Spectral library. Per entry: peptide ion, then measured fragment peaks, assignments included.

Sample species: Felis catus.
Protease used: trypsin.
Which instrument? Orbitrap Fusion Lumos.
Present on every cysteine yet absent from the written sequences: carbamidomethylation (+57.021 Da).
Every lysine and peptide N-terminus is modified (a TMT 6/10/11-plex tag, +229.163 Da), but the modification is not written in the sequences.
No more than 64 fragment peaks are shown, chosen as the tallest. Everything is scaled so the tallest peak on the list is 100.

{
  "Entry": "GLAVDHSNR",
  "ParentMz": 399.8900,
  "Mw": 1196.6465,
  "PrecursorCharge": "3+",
  "peak_list": [
  {"mz": 110.071, "intensity": 67, "assignment": "imm. H"},
  {"mz": 112.087, "intensity": 5, "assignment": "imm. R-NH3"},
  {"mz": 158.092, "intensity": 5, "assignment": "y1-NH3"},
  {"mz": 171.113, "intensity": 5, "assignment": "int. AV"},
  {"mz": 175.119, "intensity": 26, "assignment": "y1"},
  {"mz": 220.622, "intensity": 9},
  {"mz": 225.098, "intensity": 9, "assignment": "int. HS"},
  {"mz": 230.170, "intensity": 46, "assignment": "whole tag"},
  {"mz": 234.168, "intensity": 9},
  {"mz": 239.113, "intensity": 4},
  {"mz": 239.652, "intensity": 4},
  {"mz": 248.125, "intensity": 7, "assignment": "y4-H2O++"},
  {"mz": 248.165, "intensity": 17},
  {"mz": 253.093, "intensity": 11, "assignment": "int. DH"},
  {"mz": 257.130, "intensity": 18, "assignment": "y4++"},
  {"mz": 257.170, "intensity": 4},
  {"mz": 272.135, "intensity": 4, "assignment": "y2-NH3"},
  {"mz": 286.150, "intensity": 5},
  {"mz": 287.191, "intensity": 16, "assignment": "b1"},
  {"mz": 289.162, "intensity": 7, "assignment": "y2"},
  {"mz": 296.674, "intensity": 5},
  {"mz": 297.125, "intensity": 5},
  {"mz": 297.175, "intensity": 5},
  {"mz": 303.177, "intensity": 11},
  {"mz": 305.638, "intensity": 5, "assignment": "y5-H2O++"},
  {"mz": 305.679, "intensity": 17},
  {"mz": 305.695, "intensity": 4},
  {"mz": 306.180, "intensity": 18},
  {"mz": 314.643, "intensity": 4, "assignment": "y5++"},
  {"mz": 315.259, "intensity": 8},
  {"mz": 343.254, "intensity": 13},
  {"mz": 358.183, "intensity": 4, "assignment": "y3-H2O"},
  {"mz": 359.167, "intensity": 4, "assignment": "y3-NH3"},
  {"mz": 372.280, "intensity": 19, "assignment": "a2"},
  {"mz": 376.193, "intensity": 52, "assignment": "y3"},
  {"mz": 376.276, "intensity": 16},
  {"mz": 386.296, "intensity": 4},
  {"mz": 388.735, "intensity": 5},
  {"mz": 393.233, "intensity": 4},
  {"mz": 393.885, "intensity": 9, "assignment": "p-H2O+++"},
  {"mz": 411.737, "intensity": 5, "assignment": "b6++"},
  {"mz": 440.236, "intensity": 17},
  {"mz": 443.317, "intensity": 18, "assignment": "a3"},
  {"mz": 450.255, "intensity": 5},
  {"mz": 458.280, "intensity": 82},
  {"mz": 471.312, "intensity": 100, "assignment": "b3"},
  {"mz": 473.328, "intensity": 24},
  {"mz": 495.241, "intensity": 6, "assignment": "y4-H2O"},
  {"mz": 496.226, "intensity": 5, "assignment": "y4-NH3"},
  {"mz": 507.276, "intensity": 5},
  {"mz": 513.252, "intensity": 47, "assignment": "y4"},
  {"mz": 513.334, "intensity": 4},
  {"mz": 541.283, "intensity": 24},
  {"mz": 542.386, "intensity": 5, "assignment": "a4"},
  {"mz": 555.333, "intensity": 6},
  {"mz": 570.380, "intensity": 18, "assignment": "b4"},
  {"mz": 610.267, "intensity": 4, "assignment": "y5-H2O"},
  {"mz": 610.387, "intensity": 5},
  {"mz": 611.389, "intensity": 6},
  {"mz": 628.278, "intensity": 24, "assignment": "y5"},
  {"mz": 642.330, "intensity": 11},
  {"mz": 685.406, "intensity": 45, "assignment": "b5"},
  {"mz": 727.345, "intensity": 5, "assignment": "y6"},
  {"mz": 798.386, "intensity": 4, "assignment": "y7"}
]
}
Estimated confidence: secure

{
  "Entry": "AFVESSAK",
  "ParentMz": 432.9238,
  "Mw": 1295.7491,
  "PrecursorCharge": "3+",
  "peak_list": [
  {"mz": 102.055, "intensity": 21, "assignment": "imm. E"},
  {"mz": 110.071, "intensity": 45},
  {"mz": 116.016, "intensity": 7},
  {"mz": 120.080, "intensity": 10, "assignment": "imm. F"},
  {"mz": 158.092, "intensity": 8},
  {"mz": 159.091, "intensity": 38},
  {"mz": 170.060, "intensity": 6},
  {"mz": 175.118, "intensity": 41},
  {"mz": 178.239, "intensity": 13},
  {"mz": 229.130, "intensity": 5},
  {"mz": 230.170, "intensity": 60, "assignment": "whole tag"},
  {"mz": 248.180, "intensity": 5},
  {"mz": 253.094, "intensity": 5},
  {"mz": 273.212, "intensity": 10, "assignment": "a1"},
  {"mz": 301.207, "intensity": 41, "assignment": "b1"},
  {"mz": 331.217, "intensity": 6},
  {"mz": 334.676, "intensity": 10},
  {"mz": 359.243, "intensity": 5},
  {"mz": 375.272, "intensity": 5},
  {"mz": 376.275, "intensity": 95, "assignment": "y1"},
  {"mz": 384.244, "intensity": 6},
  {"mz": 400.763, "intensity": 52},
  {"mz": 402.254, "intensity": 44},
  {"mz": 405.241, "intensity": 5},
  {"mz": 416.261, "intensity": 22},
  {"mz": 419.280, "intensity": 6},
  {"mz": 420.280, "intensity": 18, "assignment": "a2"},
  {"mz": 446.246, "intensity": 6},
  {"mz": 447.277, "intensity": 5},
  {"mz": 447.312, "intensity": 47, "assignment": "y2"},
  {"mz": 448.275, "intensity": 100, "assignment": "b2"},
  {"mz": 471.276, "intensity": 6},
  {"mz": 487.345, "intensity": 8},
  {"mz": 489.358, "intensity": 9},
  {"mz": 490.325, "intensity": 8},
  {"mz": 494.280, "intensity": 9},
  {"mz": 515.338, "intensity": 42},
  {"mz": 519.349, "intensity": 10, "assignment": "a3"},
  {"mz": 530.312, "intensity": 7},
  {"mz": 531.287, "intensity": 28},
  {"mz": 534.289, "intensity": 12},
  {"mz": 534.344, "intensity": 21, "assignment": "y3"},
  {"mz": 547.343, "intensity": 49, "assignment": "b3"},
  {"mz": 548.325, "intensity": 17},
  {"mz": 561.359, "intensity": 18},
  {"mz": 562.283, "intensity": 20},
  {"mz": 585.354, "intensity": 5},
  {"mz": 621.375, "intensity": 18, "assignment": "y4"},
  {"mz": 623.323, "intensity": 8},
  {"mz": 628.421, "intensity": 17},
  {"mz": 640.348, "intensity": 6},
  {"mz": 660.340, "intensity": 10},
  {"mz": 668.347, "intensity": 7},
  {"mz": 676.385, "intensity": 25, "assignment": "b4"},
  {"mz": 690.401, "intensity": 11},
  {"mz": 707.386, "intensity": 20},
  {"mz": 708.388, "intensity": 25},
  {"mz": 710.394, "intensity": 20},
  {"mz": 716.391, "intensity": 5},
  {"mz": 723.385, "intensity": 7},
  {"mz": 732.411, "intensity": 5, "assignment": "y5-H2O"},
  {"mz": 745.406, "intensity": 14, "assignment": "b5-H2O"},
  {"mz": 751.382, "intensity": 7},
  {"mz": 763.414, "intensity": 6, "assignment": "b5"}
]
}
Estimated confidence: secure

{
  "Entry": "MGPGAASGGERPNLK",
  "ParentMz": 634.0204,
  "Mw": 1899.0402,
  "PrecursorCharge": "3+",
  "peak_list": [
  {"mz": 103.818, "intensity": 4},
  {"mz": 110.057, "intensity": 3},
  {"mz": 110.071, "intensity": 4},
  {"mz": 115.813, "intensity": 3},
  {"mz": 117.376, "intensity": 4},
  {"mz": 125.256, "intensity": 3},
  {"mz": 136.075, "intensity": 8},
  {"mz": 148.422, "intensity": 4},
  {"mz": 195.974, "intensity": 5},
  {"mz": 209.104, "intensity": 4},
  {"mz": 213.098, "intensity": 4},
  {"mz": 230.170, "intensity": 43, "assignment": "whole tag"},
  {"mz": 240.092, "intensity": 5},
  {"mz": 318.096, "intensity": 5},
  {"mz": 326.933, "intensity": 5},
  {"mz": 333.214, "intensity": 9, "assignment": "a1"},
  {"mz": 361.210, "intensity": 11, "assignment": "b1"},
  {"mz": 376.275, "intensity": 17, "assignment": "y1"},
  {"mz": 418.230, "intensity": 6, "assignment": "b2"},
  {"mz": 428.782, "intensity": 16, "assignment": "y5++"},
  {"mz": 586.806, "intensity": 11},
  {"mz": 600.801, "intensity": 11, "assignment": "b11++"},
  {"mz": 601.878, "intensity": 50},
  {"mz": 603.401, "intensity": 8, "assignment": "y3"},
  {"mz": 617.861, "intensity": 7},
  {"mz": 621.374, "intensity": 7},
  {"mz": 643.344, "intensity": 15, "assignment": "b5"},
  {"mz": 700.455, "intensity": 41, "assignment": "y4"},
  {"mz": 714.381, "intensity": 17, "assignment": "b6"},
  {"mz": 741.915, "intensity": 32, "assignment": "y13++"},
  {"mz": 769.926, "intensity": 6},
  {"mz": 770.424, "intensity": 60, "assignment": "y14++"},
  {"mz": 771.896, "intensity": 7},
  {"mz": 806.915, "intensity": 6},
  {"mz": 835.947, "intensity": 36},
  {"mz": 863.454, "intensity": 12},
  {"mz": 871.454, "intensity": 31},
  {"mz": 871.963, "intensity": 100},
  {"mz": 1044.497, "intensity": 6, "assignment": "b10"},
  {"mz": 1183.574, "intensity": 7, "assignment": "b11-NH3"},
  {"mz": 1186.677, "intensity": 6, "assignment": "y9"},
  {"mz": 1382.713, "intensity": 13},
  {"mz": 1408.191, "intensity": 7},
  {"mz": 1585.789, "intensity": 10}
]
}
Estimated confidence: secure